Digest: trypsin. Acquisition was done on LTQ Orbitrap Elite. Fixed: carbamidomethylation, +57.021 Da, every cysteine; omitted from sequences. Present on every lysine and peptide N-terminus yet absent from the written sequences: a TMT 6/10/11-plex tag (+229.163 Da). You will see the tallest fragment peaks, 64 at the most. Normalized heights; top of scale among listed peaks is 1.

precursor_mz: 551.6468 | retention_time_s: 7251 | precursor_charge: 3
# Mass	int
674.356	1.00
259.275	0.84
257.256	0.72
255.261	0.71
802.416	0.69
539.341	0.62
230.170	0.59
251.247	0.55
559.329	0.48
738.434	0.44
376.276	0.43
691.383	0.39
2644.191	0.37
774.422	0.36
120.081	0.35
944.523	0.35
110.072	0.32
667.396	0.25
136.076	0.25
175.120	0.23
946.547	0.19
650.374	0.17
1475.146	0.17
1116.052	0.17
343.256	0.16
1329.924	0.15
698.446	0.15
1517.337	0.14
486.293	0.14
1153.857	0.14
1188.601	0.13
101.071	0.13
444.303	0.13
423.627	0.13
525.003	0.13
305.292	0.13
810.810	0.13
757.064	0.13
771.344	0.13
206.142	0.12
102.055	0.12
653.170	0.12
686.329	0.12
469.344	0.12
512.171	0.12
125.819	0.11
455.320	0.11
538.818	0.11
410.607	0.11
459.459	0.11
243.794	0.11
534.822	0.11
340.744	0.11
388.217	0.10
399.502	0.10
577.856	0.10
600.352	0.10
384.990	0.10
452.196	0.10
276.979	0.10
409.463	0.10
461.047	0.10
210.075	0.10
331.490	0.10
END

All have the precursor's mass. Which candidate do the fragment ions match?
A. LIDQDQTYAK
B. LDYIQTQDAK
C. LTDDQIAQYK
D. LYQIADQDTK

Final answer: C, LTDDQIAQYK. The counts of b and y ions that match are 2 for A, 2 for B, 9 for C and 2 for D.

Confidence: 99%
Interpreted peaks:
m/z 101.071: imm. Q
m/z 136.076: imm. Y
m/z 230.170: tag ion
m/z 343.256: b1
m/z 376.276: y1
m/z 444.303: b2
m/z 539.341: y2
m/z 559.329: b3
m/z 650.374: y3-NH3
m/z 667.396: y3
m/z 674.356: b4
m/z 738.434: y4
m/z 774.422: a5
m/z 802.416: b5